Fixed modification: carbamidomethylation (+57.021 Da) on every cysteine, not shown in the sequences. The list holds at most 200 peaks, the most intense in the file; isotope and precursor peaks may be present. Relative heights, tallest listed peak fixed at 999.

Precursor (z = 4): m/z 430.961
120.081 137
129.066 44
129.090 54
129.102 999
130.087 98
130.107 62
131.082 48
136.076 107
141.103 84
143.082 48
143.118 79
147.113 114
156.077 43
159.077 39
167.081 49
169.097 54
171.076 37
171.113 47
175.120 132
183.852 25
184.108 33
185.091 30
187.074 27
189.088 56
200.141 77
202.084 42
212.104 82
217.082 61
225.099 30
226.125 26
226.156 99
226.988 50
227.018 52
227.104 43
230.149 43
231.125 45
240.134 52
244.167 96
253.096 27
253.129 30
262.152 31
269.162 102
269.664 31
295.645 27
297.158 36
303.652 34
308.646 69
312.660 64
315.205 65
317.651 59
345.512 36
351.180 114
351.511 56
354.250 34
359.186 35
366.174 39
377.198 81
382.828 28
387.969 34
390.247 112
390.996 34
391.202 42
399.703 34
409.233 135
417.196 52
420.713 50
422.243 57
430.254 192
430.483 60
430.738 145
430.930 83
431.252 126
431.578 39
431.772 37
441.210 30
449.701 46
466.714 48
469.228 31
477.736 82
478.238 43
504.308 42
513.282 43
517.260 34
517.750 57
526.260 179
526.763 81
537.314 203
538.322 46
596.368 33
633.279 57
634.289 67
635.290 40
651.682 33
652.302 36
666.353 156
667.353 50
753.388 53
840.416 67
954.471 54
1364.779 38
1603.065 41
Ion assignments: 120.081 (Imm-F), 129.102 (y1-H2O), 130.087 (y1-NH3), 130.107 (y1-H2O 13C), 147.113 (y1), 230.149 (a2), 240.134 (b2-H2O), 269.162 (y4++), 269.664 (y4++ 13C), 351.180 (y9+++), 351.511 (y9+++ 13C), 377.198 (y6++), 390.247 (y3), 420.713 (y7++), 441.210 (b8++), 469.228 (y8-NH3++), 477.736 (y8++), 478.238 (y8++ 13C), 517.260 (y9-H2O++), 517.750 (y9-NH3++), 526.260 (y9++), 526.763 (y9++ 13C), 537.314 (y4), 538.322 (y4 13C), 652.302 (b6-H2O), 666.353 (y5), 667.353 (y5 13C), 753.388 (y6), 840.416 (y7), 954.471 (y8)
Plausible peptides:
1. EKHSSTPNSSEFSRK 0.99
Chemical formula: C71H113N23O27
Monoisotopic mass: 1719.8176 Da
Explained intensity: 45%
Backbone bonds with an ion: 8 of 14
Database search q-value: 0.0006
Organism: Homo sapiens
Neutral mass: 1719.815 Da
Residues whose order the peaks leave open: E1-T6, S13-R14

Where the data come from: The sample under study is from Homo sapiens. The protein sample was treated with trypsin for digestion. Mass spectrometer: Orbitrap Exploris 480. Fragmentation method: HCD.